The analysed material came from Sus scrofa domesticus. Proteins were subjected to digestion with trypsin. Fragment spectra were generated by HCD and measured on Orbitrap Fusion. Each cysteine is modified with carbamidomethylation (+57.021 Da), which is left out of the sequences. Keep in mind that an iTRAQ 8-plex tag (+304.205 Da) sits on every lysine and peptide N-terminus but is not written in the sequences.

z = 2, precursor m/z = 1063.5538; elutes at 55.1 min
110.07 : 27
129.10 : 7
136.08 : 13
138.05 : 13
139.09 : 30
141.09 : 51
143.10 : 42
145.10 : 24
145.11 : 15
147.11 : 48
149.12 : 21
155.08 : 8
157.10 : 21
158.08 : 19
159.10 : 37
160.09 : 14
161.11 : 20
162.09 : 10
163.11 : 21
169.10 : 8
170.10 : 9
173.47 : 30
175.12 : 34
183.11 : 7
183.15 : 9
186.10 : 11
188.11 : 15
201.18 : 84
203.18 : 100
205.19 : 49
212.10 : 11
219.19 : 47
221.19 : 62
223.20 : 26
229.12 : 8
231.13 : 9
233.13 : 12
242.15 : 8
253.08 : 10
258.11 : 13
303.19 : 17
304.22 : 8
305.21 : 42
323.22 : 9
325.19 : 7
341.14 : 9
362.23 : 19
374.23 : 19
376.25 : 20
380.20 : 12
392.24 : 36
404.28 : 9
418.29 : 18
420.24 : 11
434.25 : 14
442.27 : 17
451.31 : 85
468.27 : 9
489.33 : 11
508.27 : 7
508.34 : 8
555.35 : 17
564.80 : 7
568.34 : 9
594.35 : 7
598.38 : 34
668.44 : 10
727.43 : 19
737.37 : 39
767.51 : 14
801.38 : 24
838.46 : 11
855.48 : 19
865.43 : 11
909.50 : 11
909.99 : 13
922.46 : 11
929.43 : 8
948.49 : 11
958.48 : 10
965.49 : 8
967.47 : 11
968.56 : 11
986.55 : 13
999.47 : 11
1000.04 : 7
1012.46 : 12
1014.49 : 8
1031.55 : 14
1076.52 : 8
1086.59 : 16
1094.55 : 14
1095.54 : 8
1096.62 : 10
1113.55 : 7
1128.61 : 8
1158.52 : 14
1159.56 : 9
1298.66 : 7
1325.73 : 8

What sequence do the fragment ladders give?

For the precursor at m/z 1063.5538 in charge state 2+, the neutral mass is 2125.093 Da.

y series, reading in from the C-terminus, initial value water plus a proton (19.018):
y1 451.31: +432.29 = K(+304.21)
y2 598.38: +147.07 = F
y3 727.43: +129.05 = E
y4 855.48: +128.05 = Q
y5 968.56: +113.08 = L/I
y6 1096.62: +128.06 = Q
y8 1325.73: +229.11 = a gap that could be Q + T
What is left from the last y ion to MH+: 800.37 = a gap of unknown composition

With a proton (1.007) as the starting point, the b ladder from the N-terminus reads:
b1 392.24: +391.23 = S with the terminal +304.21
b ion 801.38: +409.14 = a gap of unknown composition
b ion 929.43: +128.05 = Q
b ion 1158.52: +229.09 = a gap that could be Q + T

The complement of y 1096.62 lies 101.06 from b 929.43: T

Putting the steps together: S[409.14]QTQLQEFK. This is not a full sequence. L is written for L/I.

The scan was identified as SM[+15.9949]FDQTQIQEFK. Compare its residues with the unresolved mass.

M[+15.9949]FD accounts for the 409.14 gap (calc. 409.131).
Total: 2125.098 Da calculated, 2125.093 Da from the precursor.

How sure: 99%
Peaks accounted for: 392.24 (b1); 451.31 (y1); 598.38 (y2); 727.43 (y3); 737.37 (b4-64); 801.38 (b4); 838.46 (y4-17); 855.48 (y4); 865.43 (b5-64); 929.43 (b5); 968.56 (y5); 1012.46 (b6-18); 1031.55 (parent-64(2+)); 1096.62 (y6); 1158.52 (b7); 1325.73 (y8)